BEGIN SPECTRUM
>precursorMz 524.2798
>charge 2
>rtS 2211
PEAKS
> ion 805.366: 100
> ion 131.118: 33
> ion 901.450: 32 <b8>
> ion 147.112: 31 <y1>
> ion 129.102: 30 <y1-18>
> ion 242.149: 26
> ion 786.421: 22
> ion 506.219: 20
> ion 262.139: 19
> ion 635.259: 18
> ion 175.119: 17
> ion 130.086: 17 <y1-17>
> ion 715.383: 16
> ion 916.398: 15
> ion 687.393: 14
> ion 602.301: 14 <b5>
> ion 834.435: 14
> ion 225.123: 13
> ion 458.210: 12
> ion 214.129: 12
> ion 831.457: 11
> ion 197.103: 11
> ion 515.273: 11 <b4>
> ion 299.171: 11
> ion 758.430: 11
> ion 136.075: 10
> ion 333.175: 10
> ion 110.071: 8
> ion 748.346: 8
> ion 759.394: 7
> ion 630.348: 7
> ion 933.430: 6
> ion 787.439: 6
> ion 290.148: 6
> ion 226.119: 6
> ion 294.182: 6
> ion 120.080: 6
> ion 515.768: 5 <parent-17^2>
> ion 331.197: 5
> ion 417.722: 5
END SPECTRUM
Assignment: VQMRSDLAK (60%)
Measured neutral mass: 1046.545 Da

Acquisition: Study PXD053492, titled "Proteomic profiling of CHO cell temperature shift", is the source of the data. organism=Cricetulus griseus. Sample details: strain: CHO-K1 (monoclonal antibody producing); material: cells; medium: SFM-II; treatment: temperature shift to 31 °C. The peptides result from digestion with trypsin. Spectra were recorded on Orbitrap Eclipse using HCD fragmentation.